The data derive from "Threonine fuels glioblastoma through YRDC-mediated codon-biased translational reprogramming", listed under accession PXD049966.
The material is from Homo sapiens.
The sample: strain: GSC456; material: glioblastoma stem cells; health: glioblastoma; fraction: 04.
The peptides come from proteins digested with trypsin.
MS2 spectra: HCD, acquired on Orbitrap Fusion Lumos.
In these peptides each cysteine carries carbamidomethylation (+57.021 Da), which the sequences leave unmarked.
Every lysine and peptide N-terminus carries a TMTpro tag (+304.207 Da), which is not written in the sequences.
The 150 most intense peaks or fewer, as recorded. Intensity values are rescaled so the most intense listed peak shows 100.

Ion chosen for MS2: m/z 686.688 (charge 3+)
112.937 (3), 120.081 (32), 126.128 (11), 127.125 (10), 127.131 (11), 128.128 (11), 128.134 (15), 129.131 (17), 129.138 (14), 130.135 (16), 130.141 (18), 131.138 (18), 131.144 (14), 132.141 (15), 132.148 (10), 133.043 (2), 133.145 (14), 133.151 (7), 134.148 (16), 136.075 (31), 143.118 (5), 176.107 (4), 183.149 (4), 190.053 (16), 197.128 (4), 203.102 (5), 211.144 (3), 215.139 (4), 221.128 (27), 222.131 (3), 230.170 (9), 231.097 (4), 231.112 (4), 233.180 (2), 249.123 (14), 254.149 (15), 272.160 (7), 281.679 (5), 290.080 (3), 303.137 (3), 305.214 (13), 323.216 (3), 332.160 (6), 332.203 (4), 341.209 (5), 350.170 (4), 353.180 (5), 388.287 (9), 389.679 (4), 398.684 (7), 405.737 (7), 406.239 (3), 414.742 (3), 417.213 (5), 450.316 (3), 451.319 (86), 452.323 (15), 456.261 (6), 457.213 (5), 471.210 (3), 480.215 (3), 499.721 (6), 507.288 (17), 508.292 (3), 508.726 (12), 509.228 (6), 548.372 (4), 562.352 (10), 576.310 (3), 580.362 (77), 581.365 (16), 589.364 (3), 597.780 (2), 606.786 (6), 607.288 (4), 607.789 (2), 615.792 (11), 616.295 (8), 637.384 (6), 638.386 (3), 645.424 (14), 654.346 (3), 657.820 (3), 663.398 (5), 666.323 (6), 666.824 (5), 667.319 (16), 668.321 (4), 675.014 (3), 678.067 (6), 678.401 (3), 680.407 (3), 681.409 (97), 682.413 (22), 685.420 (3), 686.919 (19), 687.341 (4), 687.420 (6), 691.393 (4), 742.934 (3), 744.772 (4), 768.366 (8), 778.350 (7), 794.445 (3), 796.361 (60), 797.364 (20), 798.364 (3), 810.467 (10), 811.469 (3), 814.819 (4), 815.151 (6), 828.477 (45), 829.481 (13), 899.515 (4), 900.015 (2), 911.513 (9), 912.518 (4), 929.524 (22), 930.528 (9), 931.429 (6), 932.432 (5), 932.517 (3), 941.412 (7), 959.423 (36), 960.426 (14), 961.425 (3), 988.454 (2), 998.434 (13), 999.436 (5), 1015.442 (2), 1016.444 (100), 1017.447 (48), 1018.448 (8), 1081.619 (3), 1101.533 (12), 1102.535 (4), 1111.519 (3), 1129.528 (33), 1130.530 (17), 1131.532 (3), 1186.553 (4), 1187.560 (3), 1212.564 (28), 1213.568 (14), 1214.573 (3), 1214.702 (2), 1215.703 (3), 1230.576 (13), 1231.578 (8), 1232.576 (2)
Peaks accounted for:
451.319 y1
580.362 y2
681.409 y3
341.209 y3^2
828.477 y4
414.742 y4^2
929.524 y5
507.288 b1
667.319 b2
796.361 b3
959.423 b4
1016.444 b5
1129.528 b6
1230.576 b7
562.352 y2-H2O
281.679 y2-H2O^2
663.398 y3-H2O
332.203 y3-H2O^2
810.467 y4-H2O
405.737 y4-H2O^2
911.513 y5-H2O
456.261 y5-H2O^2
1081.619 y7-H2O
778.350 b3-H2O
941.412 b4-H2O
998.434 b5-H2O
1111.519 b6-H2O
1212.564 b7-H2O
768.366 a3
931.429 a4
988.454 a5
1101.533 a6
197.128 LT-H2O internal
203.102 TE-CO internal
215.139 LT internal
221.128 TF-CO internal
231.097 TE internal
231.112 TF-H2O internal
249.123 TF internal
254.149 GLT-H2O internal
272.160 GLT internal
290.080 CE internal
332.160 TFT-H2O internal
350.170 TFT internal
120.081 imm(F)
133.043 imm(C(cam))
136.075 imm(Y)
305.214 cleaved tag
126.128 tag reporter
127.125 tag reporter
127.131 tag reporter
128.128 tag reporter
128.134 tag reporter
129.131 tag reporter
129.138 tag reporter
130.135 tag reporter
130.141 tag reporter
131.138 tag reporter
131.144 tag reporter
132.141 tag reporter
132.148 tag reporter
133.145 tag reporter
133.151 tag reporter
134.148 tag reporter
222.131 TF-CO internal iso1
406.239 y4-H2O^2 iso1
452.323 y1 iso1
508.292 b1 iso1
581.365 y2 iso1
668.321 b2 iso1
682.413 y3 iso1
797.364 b3 iso1
798.364 b3 iso2
811.469 y4-H2O iso1
829.481 y4 iso1
912.518 y5-H2O iso1
930.528 y5 iso1
932.432 a4 iso1
960.426 b4 iso1
961.425 b4 iso2
999.436 b5-H2O iso1
1017.447 b5 iso1
1018.448 b5 iso2
1102.535 a6 iso1
1130.530 b6 iso1
1131.532 b6 iso2
1213.568 b7-H2O iso1
1214.573 b7-H2O iso2
1231.578 b7 iso1
1232.576 b7 iso2
Leading candidate: W[+15.9949]CEYGLTFTEK
Confidence: 90%
PTMs: oxidation on W1
Formula: C82[13C]14H142N16[15N]4O27S
Calculated mass: 2057.0425 Da
Share of listed intensity explained: 83%
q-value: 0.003
Protein match: Non-selective voltage-gated ion channel VDAC2 (VDAC2, P45880)
Position in protein: 75-85
Observed mass: 2057.042 Da
Order not shown by the fragments: none